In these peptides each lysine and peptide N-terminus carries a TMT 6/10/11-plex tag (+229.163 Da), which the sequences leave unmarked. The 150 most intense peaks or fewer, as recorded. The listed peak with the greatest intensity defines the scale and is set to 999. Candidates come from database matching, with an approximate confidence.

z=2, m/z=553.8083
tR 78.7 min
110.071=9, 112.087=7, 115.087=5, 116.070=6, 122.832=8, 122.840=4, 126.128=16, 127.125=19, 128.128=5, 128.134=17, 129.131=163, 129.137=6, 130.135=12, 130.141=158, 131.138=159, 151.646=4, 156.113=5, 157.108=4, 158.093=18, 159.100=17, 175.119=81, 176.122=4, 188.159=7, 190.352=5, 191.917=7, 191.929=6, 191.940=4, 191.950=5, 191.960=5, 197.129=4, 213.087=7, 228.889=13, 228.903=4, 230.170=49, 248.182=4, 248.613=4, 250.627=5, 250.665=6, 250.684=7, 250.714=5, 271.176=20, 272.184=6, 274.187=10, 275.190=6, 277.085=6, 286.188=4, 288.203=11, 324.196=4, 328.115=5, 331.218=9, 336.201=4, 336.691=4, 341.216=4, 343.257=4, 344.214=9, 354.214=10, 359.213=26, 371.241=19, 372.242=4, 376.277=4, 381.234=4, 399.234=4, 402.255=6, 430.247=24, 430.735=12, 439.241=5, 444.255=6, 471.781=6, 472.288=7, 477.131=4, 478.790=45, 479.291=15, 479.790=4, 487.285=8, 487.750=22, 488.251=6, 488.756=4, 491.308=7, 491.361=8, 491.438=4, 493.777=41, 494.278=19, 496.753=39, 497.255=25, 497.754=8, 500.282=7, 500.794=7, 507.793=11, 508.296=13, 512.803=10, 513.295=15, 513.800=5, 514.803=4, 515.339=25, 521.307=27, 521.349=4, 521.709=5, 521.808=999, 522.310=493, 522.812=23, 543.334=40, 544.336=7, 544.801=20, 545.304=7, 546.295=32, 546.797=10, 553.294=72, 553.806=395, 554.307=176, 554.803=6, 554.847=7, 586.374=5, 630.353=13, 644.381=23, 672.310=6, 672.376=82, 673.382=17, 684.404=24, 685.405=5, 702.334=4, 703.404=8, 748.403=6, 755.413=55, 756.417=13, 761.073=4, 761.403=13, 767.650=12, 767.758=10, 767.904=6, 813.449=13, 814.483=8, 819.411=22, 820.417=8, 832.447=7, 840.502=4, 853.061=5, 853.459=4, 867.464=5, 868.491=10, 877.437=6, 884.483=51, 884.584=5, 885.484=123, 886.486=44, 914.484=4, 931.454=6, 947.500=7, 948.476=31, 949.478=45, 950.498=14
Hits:
1) EAIEM[+15.9949]IR - 99%
Elemental formula: C44[13C]4H84N11[15N]O15S
Mass error: +1.5 ppm
Cleavages seen: 6 of 6
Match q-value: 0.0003
Measured neutral mass: 1105.602 Da
Peak identities:
ion	m/z
imm. R-17	112.09
reporter	126.13
reporter	127.13
reporter	128.13
reporter	128.13
reporter	129.13
reporter	129.14
reporter	130.14
reporter	130.14
reporter	131.14
y1-18	157.11
y1-17	158.09
y1	175.12
y1 iso1	176.12
whole tag	230.17
y2-17	271.18
y2	288.20
a1	331.22
b1	359.21
y3-64	371.24
y3-64 iso1	372.24
a2	402.26
b2	430.25
y4-64	500.28
a3	515.34
prec-64^2	521.81
prec-64^2 iso1	522.31
prec-64^2 iso2	522.81
b3	543.33
b3 iso1	544.34
prec-18^2	544.80
prec-18^2 iso1	545.30
prec^2	553.81
prec^2 iso1	554.31
a4	644.38
b4	672.38
b4 iso1	673.38
y6-64	684.40
y6-64 iso1	685.41
y6	748.40
b5-64	755.41
b5-64 iso1	756.42
b5	819.41
b5 iso1	820.42
b6-64	868.49
b6-18	914.48

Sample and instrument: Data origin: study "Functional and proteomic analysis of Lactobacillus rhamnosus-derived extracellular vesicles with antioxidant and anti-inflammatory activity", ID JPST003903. The sample was obtained from Lacticaseibacillus rhamnosus. Experimental condition: strain: BS-Pro-8 (KCTC 15876BP); material: bacterial vesicles (extracellular vesicles and cell-derived vesicles, pooled); method: TMT 6-plex, nano-LC C18, Orbitrap Exploris 480; tmt channels: extracellular vesicles and cell-derived vesicles. Cleaved with trypsin. Fragmentation by HCD.